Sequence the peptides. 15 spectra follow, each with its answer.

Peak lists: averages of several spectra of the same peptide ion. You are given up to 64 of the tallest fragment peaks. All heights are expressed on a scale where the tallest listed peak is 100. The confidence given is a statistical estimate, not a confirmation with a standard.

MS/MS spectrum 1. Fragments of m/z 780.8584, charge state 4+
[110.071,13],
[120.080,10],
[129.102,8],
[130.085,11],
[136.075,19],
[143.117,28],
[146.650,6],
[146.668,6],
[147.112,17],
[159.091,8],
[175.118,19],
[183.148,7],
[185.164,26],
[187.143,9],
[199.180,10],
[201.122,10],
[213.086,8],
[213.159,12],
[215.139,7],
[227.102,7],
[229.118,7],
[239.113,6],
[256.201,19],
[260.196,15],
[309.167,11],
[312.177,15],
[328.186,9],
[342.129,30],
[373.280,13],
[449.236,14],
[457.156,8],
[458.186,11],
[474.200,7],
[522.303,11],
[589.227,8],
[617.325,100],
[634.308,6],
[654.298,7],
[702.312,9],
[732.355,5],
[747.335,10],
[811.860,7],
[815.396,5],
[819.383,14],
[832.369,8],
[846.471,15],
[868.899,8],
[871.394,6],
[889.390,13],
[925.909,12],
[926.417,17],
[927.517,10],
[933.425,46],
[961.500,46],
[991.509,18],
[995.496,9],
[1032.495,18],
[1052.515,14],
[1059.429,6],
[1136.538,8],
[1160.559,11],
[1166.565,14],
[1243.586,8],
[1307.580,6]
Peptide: VLDPEDYGPNGLDIEWM[+15.9949]QVNSDPAHHR, probability 99%
Calculated mass: 3119.4043 Da
Explained intensity: 56%
Cleavages seen: 17 of 26
From protein: V-set and immunoglobulin domain-containing protein 8 (VSIG8, P0DPA2)
Residues: 47-73
Ions assigned: 617.325 -> y5 | 933.425 -> y8 | 342.129 -> internal DPE | 185.164 -> a2 | 136.075 -> Y immonium | 175.118 -> y1 | 1032.495 -> y9 | 926.417 -> y15^2 13C | 312.177 -> y2 | 819.383 -> y7 | 449.236 -> y3 | 889.390 -> b8 | 110.071 -> H immonium | 925.909 -> y15^2 | 213.159 -> b2 | 1160.559 -> y10 | 309.167 -> y5^2 | 747.335 -> y12^2 | 201.122 -> internal LD-CO | 328.186 -> b3 | 832.369 -> b7 | 1243.586 -> y11-CH4SO | 159.091 -> W immonium | 213.086 -> internal DP | 457.156 -> internal DPED | 227.102 -> internal PE | 229.118 -> internal LD | 811.860 -> y13^2 | 654.298 -> y11^2 | 1307.580 -> y11 | 732.355 -> y6

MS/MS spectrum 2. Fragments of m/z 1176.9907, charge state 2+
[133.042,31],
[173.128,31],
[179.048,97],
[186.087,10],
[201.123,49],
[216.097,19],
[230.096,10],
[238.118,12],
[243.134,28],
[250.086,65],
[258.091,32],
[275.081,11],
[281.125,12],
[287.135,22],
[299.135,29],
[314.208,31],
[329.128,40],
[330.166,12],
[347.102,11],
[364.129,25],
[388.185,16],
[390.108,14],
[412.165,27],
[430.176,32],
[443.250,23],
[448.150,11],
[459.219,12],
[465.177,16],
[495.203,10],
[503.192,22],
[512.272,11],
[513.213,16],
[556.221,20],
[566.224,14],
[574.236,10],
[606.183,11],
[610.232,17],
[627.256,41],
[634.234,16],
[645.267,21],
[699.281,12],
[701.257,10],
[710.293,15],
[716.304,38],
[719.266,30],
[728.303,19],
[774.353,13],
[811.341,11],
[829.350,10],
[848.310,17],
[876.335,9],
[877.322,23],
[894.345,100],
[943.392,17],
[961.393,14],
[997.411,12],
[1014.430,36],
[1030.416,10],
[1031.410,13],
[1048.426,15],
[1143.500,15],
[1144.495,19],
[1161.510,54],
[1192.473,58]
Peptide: SLLESEDC[+57.0215]NLPSNPC[+57.0215]ATTNAC[+57.0215], probability 99%
Calculated mass: 2351.9668 Da
Explained intensity: 74%
Cleavages seen: 12 of 20
From protein: Keratin, type I cuticular Ha1 (KRT31, Q15323)
Residues: 358-378
Ions assigned: 894.345 -> y8 | 179.048 -> y1 | 250.086 -> y2 | 1192.473 -> y11 | 1161.510 -> b10 | 201.123 -> b2 | 627.256 -> internal PSNPC[+57.0215]A | 329.128 -> internal PC[+57.0215]A | 430.176 -> internal PC[+57.0215]AT | 258.091 -> internal PC[+57.0215] | 314.208 -> b3 | 133.042 -> C(cam) immonium | 173.128 -> a2 | 299.135 -> internal PSN | 243.134 -> internal LE | 364.129 -> y3 | 877.322 -> y8-NH3 | 443.250 -> b4 | 503.192 -> internal DC[+57.0215]NL | 287.135 -> internal TNA | 645.267 -> internal PC[+57.0215]ATTN | 556.221 -> internal PSNPC[+57.0215] | 1144.495 -> b10-H2O 13C | 216.097 -> internal TN | 465.177 -> y4 | 388.185 -> internal ATTN | 1143.500 -> b10-H2O | 1048.426 -> b9 | 566.224 -> y5 | 390.108 -> internal DC[+57.0215]N | 774.353 -> b7 | 281.125 -> internal PSN-H2O | 330.166 -> internal LES | 448.150 -> y4-NH3 | 275.081 -> internal C[+57.0215]N | 347.102 -> y3-NH3 | 512.272 -> b5-H2O | 186.087 -> internal NA | 1030.416 -> b9-H2O | 230.096 -> internal PC[+57.0215]-CO | 876.335 -> y8-H2O

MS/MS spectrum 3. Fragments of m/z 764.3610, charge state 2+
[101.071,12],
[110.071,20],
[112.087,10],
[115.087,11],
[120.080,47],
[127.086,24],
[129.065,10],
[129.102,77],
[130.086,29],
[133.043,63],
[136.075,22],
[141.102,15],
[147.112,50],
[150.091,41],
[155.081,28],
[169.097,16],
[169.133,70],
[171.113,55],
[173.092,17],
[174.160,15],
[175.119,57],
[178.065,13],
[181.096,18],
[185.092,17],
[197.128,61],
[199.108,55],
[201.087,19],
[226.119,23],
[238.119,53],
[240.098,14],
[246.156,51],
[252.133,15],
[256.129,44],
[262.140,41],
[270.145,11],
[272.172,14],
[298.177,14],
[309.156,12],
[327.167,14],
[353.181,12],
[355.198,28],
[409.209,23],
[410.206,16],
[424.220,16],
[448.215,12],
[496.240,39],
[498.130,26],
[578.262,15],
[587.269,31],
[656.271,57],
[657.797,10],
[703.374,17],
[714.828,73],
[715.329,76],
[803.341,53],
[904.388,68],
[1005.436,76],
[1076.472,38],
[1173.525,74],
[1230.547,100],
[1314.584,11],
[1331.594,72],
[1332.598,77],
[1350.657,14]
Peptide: VPTGPATTFC[+57.0215]SFDK, probability 99%
Calculated mass: 1526.7075 Da
Explained intensity: 80%
Cleavages seen: 13 of 13
From protein: Keratin-associated protein 3-1 (KRTAP3-1, Q9BYR8)
Residues: 11-24
Ions assigned: 1230.547 -> y11 | 1332.598 -> y12 13C | 129.102 -> y1-H2O | 1005.436 -> y8 | 715.329 -> y13^2 13C | 1173.525 -> y10 | 714.828 -> y13^2 | 1331.594 -> y12 | 169.133 -> a2 | 904.388 -> y7 | 133.043 -> C(cam) immonium | 197.128 -> b2 | 656.271 -> y5 | 199.108 -> internal PT | 171.113 -> internal PT-CO | 803.341 -> y6 | 238.119 -> internal PTG-H2O | 147.112 -> y1 | 120.080 -> F immonium | 256.129 -> internal PTG | 262.140 -> y2 | 496.240 -> y4 | 1076.472 -> y9 | 587.269 -> y10^2 | 130.086 -> y1-NH3 | 355.198 -> b4 | 155.081 -> internal GP | 127.086 -> internal GP-CO | 409.209 -> y3 | 226.119 -> internal GPA | 181.096 -> internal PT-H2O | 173.092 -> internal AT | 169.097 -> internal PA | 424.220 -> internal PTGPA | 141.102 -> internal PA-CO | 252.133 -> internal PAT-H2O | 578.262 -> y10-H2O^2 | 298.177 -> b3 | 327.167 -> internal TGPA | 353.181 -> internal PTGP | 270.145 -> internal PAT

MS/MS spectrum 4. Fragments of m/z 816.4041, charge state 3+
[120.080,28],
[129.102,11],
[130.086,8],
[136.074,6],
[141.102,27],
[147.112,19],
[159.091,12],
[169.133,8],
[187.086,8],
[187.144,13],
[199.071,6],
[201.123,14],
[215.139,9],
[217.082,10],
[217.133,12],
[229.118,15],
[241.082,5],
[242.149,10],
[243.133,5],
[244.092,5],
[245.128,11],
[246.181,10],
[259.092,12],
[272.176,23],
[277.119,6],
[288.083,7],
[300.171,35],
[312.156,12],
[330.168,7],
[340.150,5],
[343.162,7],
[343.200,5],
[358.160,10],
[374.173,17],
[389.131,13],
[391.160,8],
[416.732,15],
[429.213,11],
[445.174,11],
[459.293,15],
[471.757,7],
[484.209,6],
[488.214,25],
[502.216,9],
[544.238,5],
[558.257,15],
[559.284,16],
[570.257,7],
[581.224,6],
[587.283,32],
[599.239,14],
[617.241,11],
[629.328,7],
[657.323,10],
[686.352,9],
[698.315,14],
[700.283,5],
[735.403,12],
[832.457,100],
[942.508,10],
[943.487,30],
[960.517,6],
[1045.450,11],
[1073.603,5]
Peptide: LWEEVTDGDLDTLQPFENVVK, probability 99%
Calculated mass: 2446.1904 Da
Explained intensity: 83%
Cleavages seen: 12 of 20
From protein: Retroviral-like aspartic protease 1 (ASPRV1, Q53RT3)
Residues: 224-244
Ions assigned: 832.457 -> y7 | 300.171 -> b2 | 587.283 -> internal PFENV | 943.487 -> y8-NH3 | 120.080 -> F immonium | 488.214 -> internal PFEN | 272.176 -> a2 | 147.112 -> y1 | 374.173 -> internal PFE | 459.293 -> y4 | 229.118 -> internal EV | 416.732 -> y7^2 | 558.257 -> b4 | 201.123 -> internal VT | 389.131 -> internal TDGD | 187.144 -> internal TL-CO | 159.091 -> W immonium | 217.133 -> internal PF-CO | 735.403 -> y6 | 259.092 -> internal EE | 312.156 -> internal EVT-H2O | 429.213 -> b3 | 1045.450 -> b9 | 245.128 -> internal PF | 445.174 -> internal WEE | 129.102 -> y1-H2O | 246.181 -> y2 | 657.323 -> b5 | 242.149 -> internal LQ | 358.160 -> internal EEV | 942.508 -> y8-H2O | 217.082 -> internal TD | 686.352 -> internal PFENVV | 215.139 -> internal TL | 391.160 -> internal FEN | 130.086 -> y1-NH3 | 288.083 -> internal DGD | 343.162 -> internal ENV | 471.757 -> y8-H2O^2 | 330.168 -> internal EVT | 629.328 -> a5 | 277.119 -> internal FE | 199.071 -> internal TD-H2O | 960.517 -> y8 | 244.092 -> internal EN | 1073.603 -> y9 | 340.150 -> internal EEV-H2O | 241.082 -> internal EE-H2O | 544.238 -> internal WEEV | 343.200 -> internal TLQ

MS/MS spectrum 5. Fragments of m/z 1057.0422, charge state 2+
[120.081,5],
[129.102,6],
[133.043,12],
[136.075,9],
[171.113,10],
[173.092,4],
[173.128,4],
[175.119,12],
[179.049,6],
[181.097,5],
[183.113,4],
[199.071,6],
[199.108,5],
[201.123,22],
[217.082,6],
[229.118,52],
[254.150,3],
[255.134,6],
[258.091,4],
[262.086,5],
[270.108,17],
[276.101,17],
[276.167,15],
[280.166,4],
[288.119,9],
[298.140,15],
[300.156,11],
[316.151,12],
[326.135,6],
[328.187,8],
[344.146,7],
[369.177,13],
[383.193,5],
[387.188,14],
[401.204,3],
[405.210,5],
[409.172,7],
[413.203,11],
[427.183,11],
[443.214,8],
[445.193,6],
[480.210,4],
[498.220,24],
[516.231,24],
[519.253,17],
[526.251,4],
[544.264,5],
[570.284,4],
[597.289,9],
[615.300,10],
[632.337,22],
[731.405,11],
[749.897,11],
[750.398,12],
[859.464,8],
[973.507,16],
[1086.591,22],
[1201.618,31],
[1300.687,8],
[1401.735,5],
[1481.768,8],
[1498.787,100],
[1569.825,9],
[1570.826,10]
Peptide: VEVDTAPTVDLNQVLNETR, probability 99%
Calculated mass: 2112.0699 Da
Explained intensity: 74%
Cleavages seen: 17 of 18
From protein: Keratin, type I cuticular Ha4 (KRT34, O76011)
Residues: 211-229
Ions assigned: 1498.787 -> y13 | 229.118 -> b2 | 1201.618 -> y10 | 1086.591 -> y9 | 632.337 -> y5 | 201.123 -> a2 | 270.108 -> internal DTA-H2O | 519.253 -> y4 | 973.507 -> y8 | 276.167 -> y2 | 298.140 -> internal VDT-H2O | 387.188 -> internal VDTA | 175.119 -> y1 | 750.398 -> y13^2 13C | 316.151 -> internal VDT | 749.897 -> y13^2 | 731.405 -> y6 | 413.203 -> internal PTVD | 615.300 -> b6 | 171.113 -> internal PT-CO | 1570.826 -> y14 13C | 288.119 -> internal DTA | 1569.825 -> y14 | 597.289 -> b6-H2O | 859.464 -> y7 | 443.214 -> b4 | 1300.687 -> y11 | 328.187 -> b3 | 344.146 -> internal EVD | 326.135 -> internal EVD-H2O | 217.082 -> internal DT | 199.071 -> internal DT-H2O | 445.193 -> internal EVDT | 199.108 -> internal PT | 405.210 -> y3 | 1401.735 -> y12 | 544.264 -> b5 | 181.097 -> internal PT-H2O | 173.092 -> internal TA | 526.251 -> b5-H2O

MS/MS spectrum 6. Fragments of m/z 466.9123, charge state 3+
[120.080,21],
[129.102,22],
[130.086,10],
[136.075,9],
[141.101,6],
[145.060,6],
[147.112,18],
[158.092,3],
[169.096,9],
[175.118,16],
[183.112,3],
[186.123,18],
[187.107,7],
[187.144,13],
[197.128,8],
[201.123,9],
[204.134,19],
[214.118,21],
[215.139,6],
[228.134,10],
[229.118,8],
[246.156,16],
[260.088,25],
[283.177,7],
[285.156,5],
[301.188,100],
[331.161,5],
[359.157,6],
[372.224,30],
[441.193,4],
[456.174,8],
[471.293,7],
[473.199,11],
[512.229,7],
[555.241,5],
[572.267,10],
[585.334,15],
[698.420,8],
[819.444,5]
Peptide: SGDVNVEINVAPGK, probability 99%
Calculated mass: 1397.7151 Da
Explained intensity: 78%
Cleavages seen: 12 of 13
From protein: Keratin, type I cytoskeletal 9 (KRT9, P35527)
Residues: 304-317
Ions assigned: 301.188 -> y3 | 372.224 -> y4 | 260.088 -> b3 | 129.102 -> y1-H2O | 214.118 -> internal VN | 204.134 -> y2 | 147.112 -> y1 | 186.123 -> y2-H2O | 585.334 -> y6 | 473.199 -> b5 | 572.267 -> b6 | 228.134 -> internal IN | 130.086 -> y1-NH3 | 169.096 -> internal AP | 201.123 -> internal VE-CO | 456.174 -> b5-NH3 | 229.118 -> internal VE | 698.420 -> y7 | 187.107 -> y2-NH3 | 471.293 -> y5 | 283.177 -> y3-H2O | 145.060 -> b2 | 141.101 -> internal AP-CO | 359.157 -> b4 | 331.161 -> a4 | 285.156 -> internal NVA | 555.241 -> b6-NH3

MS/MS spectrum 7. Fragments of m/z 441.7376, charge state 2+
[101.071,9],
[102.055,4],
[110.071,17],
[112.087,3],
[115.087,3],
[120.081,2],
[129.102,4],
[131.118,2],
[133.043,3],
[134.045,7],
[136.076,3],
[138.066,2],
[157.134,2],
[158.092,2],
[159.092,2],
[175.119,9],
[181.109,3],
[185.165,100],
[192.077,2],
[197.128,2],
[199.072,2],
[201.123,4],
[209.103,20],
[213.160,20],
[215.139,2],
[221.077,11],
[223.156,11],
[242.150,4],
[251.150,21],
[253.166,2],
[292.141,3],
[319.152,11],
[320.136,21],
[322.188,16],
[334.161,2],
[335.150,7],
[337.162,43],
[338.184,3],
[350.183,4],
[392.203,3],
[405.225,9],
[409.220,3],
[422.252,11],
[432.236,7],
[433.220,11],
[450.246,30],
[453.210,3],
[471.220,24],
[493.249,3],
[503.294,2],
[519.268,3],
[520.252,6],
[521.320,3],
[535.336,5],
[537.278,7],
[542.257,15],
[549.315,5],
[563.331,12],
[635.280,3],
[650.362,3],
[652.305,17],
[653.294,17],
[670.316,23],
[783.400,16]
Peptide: VLQAHISD, probability 99%
Calculated mass: 881.4607 Da
Explained intensity: 71%
Cleavages seen: 7 of 7
From protein: Keratin, type II cuticular Hb5 (KRT85, P78386)
Residues: 266-273
Ions assigned: 185.165 -> a2 | 337.162 -> internal QAH | 450.246 -> internal LQAH | 471.220 -> y4 | 670.316 -> y6 | 251.150 -> internal HI | 213.160 -> b2 | 209.103 -> internal AH | 652.305 -> y6-H2O | 110.071 -> H immonium | 653.294 -> y6-NH3 | 322.188 -> internal AHI | 783.400 -> y7 | 542.257 -> y5 | 223.156 -> internal HI-CO | 221.077 -> y2 | 101.071 -> Q immonium | 134.045 -> y1 | 549.315 -> b5 | 242.150 -> internal LQ | 201.123 -> internal IS | 521.320 -> a5 | 338.184 -> internal HIS | 409.220 -> internal AHIS | 392.203 -> y7^2 | 181.109 -> internal AH-CO | 453.210 -> y4-H2O | 334.161 -> y3

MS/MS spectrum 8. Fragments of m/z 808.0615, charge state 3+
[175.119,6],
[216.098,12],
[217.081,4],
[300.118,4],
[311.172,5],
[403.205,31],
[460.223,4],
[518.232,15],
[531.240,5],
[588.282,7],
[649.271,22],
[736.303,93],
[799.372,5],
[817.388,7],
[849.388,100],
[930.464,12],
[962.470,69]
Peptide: LSQMQTQISETNVILSMDNNR, probability 99%
Calculated mass: 2421.1628 Da
Explained intensity: 98%
Cleavages seen: 11 of 20
From protein: Keratin, type II cytoskeletal 1 (KRT1, P04264)
Residues: 323-343
Ions assigned: 849.388 -> y7 | 736.303 -> y6 | 962.470 -> y8 | 403.205 -> y3 | 649.271 -> y5 | 518.232 -> y4 | 216.098 -> internal SQ | 930.464 -> b8 | 588.282 -> b5 | 817.388 -> b7 | 175.119 -> y1 | 799.372 -> b7-H2O | 311.172 -> b3-H2O | 217.081 -> internal SE | 460.223 -> b4

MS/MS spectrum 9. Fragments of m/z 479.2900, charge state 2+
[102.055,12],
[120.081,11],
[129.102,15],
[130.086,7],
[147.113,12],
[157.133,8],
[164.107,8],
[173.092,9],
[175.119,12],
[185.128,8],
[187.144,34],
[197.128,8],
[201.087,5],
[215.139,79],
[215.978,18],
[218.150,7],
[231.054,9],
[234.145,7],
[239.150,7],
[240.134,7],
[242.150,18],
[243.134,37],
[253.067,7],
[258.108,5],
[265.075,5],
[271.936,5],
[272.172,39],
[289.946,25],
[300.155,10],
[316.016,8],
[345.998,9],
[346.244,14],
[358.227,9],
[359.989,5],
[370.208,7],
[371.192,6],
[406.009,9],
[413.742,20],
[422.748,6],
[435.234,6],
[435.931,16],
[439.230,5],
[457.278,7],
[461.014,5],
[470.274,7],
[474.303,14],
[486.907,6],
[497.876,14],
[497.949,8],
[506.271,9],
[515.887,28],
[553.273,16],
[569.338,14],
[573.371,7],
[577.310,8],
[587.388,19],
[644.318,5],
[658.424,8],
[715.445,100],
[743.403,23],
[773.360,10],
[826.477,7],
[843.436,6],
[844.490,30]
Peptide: LEGALQKAK, probability 99%
Calculated mass: 956.5655 Da
Explained intensity: 51%
Cleavages seen: 8 of 8
Ions assigned: 715.445 -> y7 | 215.139 -> a2 | 243.134 -> b2 | 844.490 -> y8 | 413.742 -> y8-H2O^2 | 587.388 -> y5 | 242.150 -> internal LQ | 129.102 -> y1-H2O | 474.303 -> y4 | 346.244 -> y3 | 102.055 -> E immonium | 147.113 -> y1 | 300.155 -> b3 | 358.227 -> y7^2 | 658.424 -> y6 | 157.133 -> internal AL-CO | 185.128 -> internal AL | 370.208 -> internal GALQ | 218.150 -> y2 | 826.477 -> y8-H2O | 457.278 -> y4-NH3 | 130.086 -> y1-NH3 | 422.748 -> y8^2 | 371.192 -> b4 | 258.108 -> internal EGA

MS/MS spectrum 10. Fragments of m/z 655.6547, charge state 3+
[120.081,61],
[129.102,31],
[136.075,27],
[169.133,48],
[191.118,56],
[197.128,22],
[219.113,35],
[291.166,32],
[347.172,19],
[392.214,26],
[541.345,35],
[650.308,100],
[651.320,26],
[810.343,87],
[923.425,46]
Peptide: AFQPVGTGGVQLC[+57.0215]GGGSTGSK, probability 90%
Calculated mass: 1963.9422 Da
Explained intensity: 90%
Cleavages seen: 7 of 20
From protein: Corneodesmosin (CDSN, Q15517)
Residues: 368-388
Ions assigned: 650.308 -> y8 | 810.343 -> y9 | 120.081 -> F immonium | 191.118 -> a2 | 169.133 -> internal PV-CO | 923.425 -> y10 | 219.113 -> b2 | 291.166 -> y3 | 129.102 -> y1-H2O | 651.320 -> y8 13C | 392.214 -> y4 | 197.128 -> internal PV | 347.172 -> b3

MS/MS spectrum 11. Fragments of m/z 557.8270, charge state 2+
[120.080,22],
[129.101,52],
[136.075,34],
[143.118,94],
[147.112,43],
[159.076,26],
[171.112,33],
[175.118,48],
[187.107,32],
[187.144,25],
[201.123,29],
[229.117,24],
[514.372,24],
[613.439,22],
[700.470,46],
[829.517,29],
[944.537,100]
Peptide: AVDESVLLLR, probability 99%
Calculated mass: 1113.6394 Da
Explained intensity: 63%
Cleavages seen: 6 of 9
From protein: Alpha-2-macroglobulin-like protein 1 (A2ML1, A8K2U0)
Residues: 593-602
Ions assigned: 944.537 -> y8 | 143.118 -> a2 | 175.118 -> y1 | 700.470 -> y6 | 171.112 -> b2 | 187.107 -> internal SV | 829.517 -> y7 | 514.372 -> y4 | 613.439 -> y5

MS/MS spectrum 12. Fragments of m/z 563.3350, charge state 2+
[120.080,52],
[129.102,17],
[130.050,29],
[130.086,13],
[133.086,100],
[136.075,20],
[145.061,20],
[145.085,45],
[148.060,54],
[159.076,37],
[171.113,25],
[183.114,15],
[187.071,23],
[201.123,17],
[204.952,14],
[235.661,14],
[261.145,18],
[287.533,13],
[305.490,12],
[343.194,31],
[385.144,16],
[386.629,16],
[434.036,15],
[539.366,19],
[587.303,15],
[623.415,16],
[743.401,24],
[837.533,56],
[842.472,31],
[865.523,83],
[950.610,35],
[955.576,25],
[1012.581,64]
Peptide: IGLVRPGTALE, probability 99%
Calculated mass: 1124.6554 Da
Explained intensity: 46%
Cleavages seen: 7 of 10
From protein: Desmoplakin (DSP, P15924)
Residues: 2280-2290
Ions assigned: 865.523 -> b9 | 1012.581 -> y10 | 837.533 -> a9 | 148.060 -> y1 | 842.472 -> y8 | 343.194 -> internal GTAL | 130.050 -> y1-H2O | 171.113 -> b2 | 743.401 -> y7 | 539.366 -> b5 | 261.145 -> y2 | 587.303 -> y6

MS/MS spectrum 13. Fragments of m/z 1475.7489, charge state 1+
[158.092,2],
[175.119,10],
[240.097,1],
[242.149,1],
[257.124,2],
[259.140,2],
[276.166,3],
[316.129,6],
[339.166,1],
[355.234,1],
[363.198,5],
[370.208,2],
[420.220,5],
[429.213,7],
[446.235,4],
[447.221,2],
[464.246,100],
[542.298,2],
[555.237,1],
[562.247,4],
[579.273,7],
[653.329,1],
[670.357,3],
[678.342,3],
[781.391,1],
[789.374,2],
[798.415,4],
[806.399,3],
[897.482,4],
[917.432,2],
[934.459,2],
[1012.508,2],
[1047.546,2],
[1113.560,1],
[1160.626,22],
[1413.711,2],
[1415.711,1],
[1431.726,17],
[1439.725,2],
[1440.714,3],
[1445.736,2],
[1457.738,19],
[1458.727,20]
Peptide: WELLQQVDTSTR, probability 99%
Calculated mass: 1474.7416 Da
Explained intensity: 84%
Cleavages seen: 10 of 11
From protein: Keratin, type II cytoskeletal 1 (KRT1, P04264)
Residues: 212-223
Ions assigned: 464.246 -> y4 | 1160.626 -> y10 | 1458.727 -> p-NH3 | 1457.738 -> p-H2O | 175.119 -> y1 | 429.213 -> b3 | 579.273 -> y5 | 316.129 -> b2 | 363.198 -> y3 | 798.415 -> b6 | 897.482 -> b7 | 446.235 -> y4-H2O | 670.357 -> b5 | 276.166 -> y2 | 806.399 -> y7 | 678.342 -> y6 | 542.298 -> b4 | 789.374 -> y7-NH3 | 934.459 -> y8 | 257.124 -> internal QQ | 1012.508 -> b8 | 1047.546 -> y9 | 917.432 -> y8-NH3 | 370.208 -> internal LQQ | 242.149 -> internal LQ | 781.391 -> b6-NH3 | 355.234 -> internal LLQ | 1113.560 -> b9

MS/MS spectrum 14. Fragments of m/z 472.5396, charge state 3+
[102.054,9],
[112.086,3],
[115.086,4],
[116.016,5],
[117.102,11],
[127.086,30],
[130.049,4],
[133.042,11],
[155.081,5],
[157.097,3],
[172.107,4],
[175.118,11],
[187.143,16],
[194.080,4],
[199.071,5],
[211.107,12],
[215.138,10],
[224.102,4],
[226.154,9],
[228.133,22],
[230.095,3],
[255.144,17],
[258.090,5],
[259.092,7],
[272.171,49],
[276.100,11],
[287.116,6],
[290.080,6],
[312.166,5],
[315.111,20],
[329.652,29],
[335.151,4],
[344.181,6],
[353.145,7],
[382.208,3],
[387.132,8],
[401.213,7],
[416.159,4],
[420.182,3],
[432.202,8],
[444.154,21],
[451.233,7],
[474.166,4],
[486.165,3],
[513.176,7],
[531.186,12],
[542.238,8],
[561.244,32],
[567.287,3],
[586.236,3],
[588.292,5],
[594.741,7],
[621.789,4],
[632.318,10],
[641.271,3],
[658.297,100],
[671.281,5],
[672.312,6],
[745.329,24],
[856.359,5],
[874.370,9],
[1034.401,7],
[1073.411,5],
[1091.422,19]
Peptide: VQPGC[+57.0215]ESPC[+57.0215]EPR, probability 99%
Calculated mass: 1414.5969 Da
Explained intensity: 73%
Cleavages seen: 10 of 11
From protein: Keratin-associated protein 3-1 (KRTAP3-1, Q9BYR8)
Residues: 86-97
Ions assigned: 658.297 -> y5 | 272.171 -> y2 | 561.244 -> y4 | 127.086 -> internal PG-CO | 329.652 -> y5^2 | 745.329 -> y6 | 228.133 -> b2 | 444.154 -> internal PGC[+57.0215]E | 315.111 -> internal PGC[+57.0215] | 1091.422 -> y9 | 255.144 -> y2-NH3 | 211.107 -> b2-NH3 | 531.186 -> internal PGC[+57.0215]ES | 175.118 -> y1 | 133.042 -> C(cam) immonium | 874.370 -> y7 | 102.054 -> E immonium | 387.132 -> internal PC[+57.0215]E | 542.238 -> b5 | 401.213 -> y3 | 1034.401 -> y8 | 594.741 -> y10^2 | 290.080 -> internal C[+57.0215]E | 856.359 -> y7-H2O | 258.090 -> internal PC[+57.0215] | 155.081 -> internal PG | 671.281 -> b6 | 1073.411 -> y9-H2O | 474.166 -> internal C[+57.0215]ESP | 382.208 -> b4 | 641.271 -> y5-NH3 | 112.086 -> R-NH3 immonium | 230.095 -> internal PC[+57.0215]-CO

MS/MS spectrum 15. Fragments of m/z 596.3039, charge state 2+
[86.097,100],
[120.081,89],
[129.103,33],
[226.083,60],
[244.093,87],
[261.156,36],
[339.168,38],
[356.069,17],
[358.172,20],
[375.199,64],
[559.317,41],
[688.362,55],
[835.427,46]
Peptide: ENLFEALNNK, probability 99%
Calculated mass: 1190.5932 Da
Explained intensity: 98%
Cleavages seen: 6 of 9
From protein: Caspase-14 (CASP14, P31944)
Residues: 106-115
Ions assigned: 86.097 -> L/I immonium | 120.081 -> F immonium | 244.093 -> b2 | 375.199 -> y3 | 226.083 -> b2-H2O | 688.362 -> y6 | 835.427 -> y7 | 559.317 -> y5 | 339.168 -> b3-H2O | 261.156 -> y2 | 129.103 -> y1-H2O | 358.172 -> y3-NH3

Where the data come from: Source species: Homo sapiens. For these spectra the fragmentation method was HCD.